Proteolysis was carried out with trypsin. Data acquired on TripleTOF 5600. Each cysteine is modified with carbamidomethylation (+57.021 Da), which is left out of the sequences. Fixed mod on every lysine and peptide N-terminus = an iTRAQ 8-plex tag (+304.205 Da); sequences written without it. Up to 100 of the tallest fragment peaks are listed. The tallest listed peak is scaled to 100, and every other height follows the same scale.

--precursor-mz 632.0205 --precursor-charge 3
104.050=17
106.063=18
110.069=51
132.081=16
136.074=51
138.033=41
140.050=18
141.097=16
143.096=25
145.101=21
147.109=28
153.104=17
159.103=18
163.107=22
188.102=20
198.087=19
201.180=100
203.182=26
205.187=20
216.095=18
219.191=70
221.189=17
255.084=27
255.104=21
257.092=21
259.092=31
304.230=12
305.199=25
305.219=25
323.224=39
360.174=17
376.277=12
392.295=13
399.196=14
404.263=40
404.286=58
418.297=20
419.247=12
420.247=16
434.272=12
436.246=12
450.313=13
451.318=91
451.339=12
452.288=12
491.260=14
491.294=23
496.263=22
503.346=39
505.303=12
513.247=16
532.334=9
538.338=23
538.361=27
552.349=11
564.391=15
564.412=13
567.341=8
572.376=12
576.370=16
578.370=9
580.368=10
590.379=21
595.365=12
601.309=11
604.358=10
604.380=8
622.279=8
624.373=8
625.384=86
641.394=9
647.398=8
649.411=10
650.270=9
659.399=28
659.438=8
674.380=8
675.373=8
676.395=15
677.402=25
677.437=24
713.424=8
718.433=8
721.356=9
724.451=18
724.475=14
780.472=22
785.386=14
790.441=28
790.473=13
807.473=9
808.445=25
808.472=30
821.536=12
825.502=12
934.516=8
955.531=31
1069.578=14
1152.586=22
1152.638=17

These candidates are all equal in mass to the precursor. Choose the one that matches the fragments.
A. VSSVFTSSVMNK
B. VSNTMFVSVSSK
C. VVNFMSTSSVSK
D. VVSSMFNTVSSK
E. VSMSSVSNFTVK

VVSSMFNTVSSK, labeled D. Matched fragment ions of the b and y series: 3 for A, 4 for B, 4 for C, 11 for D and 2 for E.

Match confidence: 99%
Labelled peaks: immonium M (104.050), b1 (404.286), y1 (451.318), b2 (503.346), b3-H2O (572.376), b3 (590.379), y3 (625.384), b4-H2O (659.399), b4 (677.402), y4 (724.451), b5-H2O (790.441), y5-H2O (807.473), b5 (808.445), y5-NH3 (808.472), y5 (825.502), b6 (955.531), b7 (1069.578), b8-H2O (1152.586)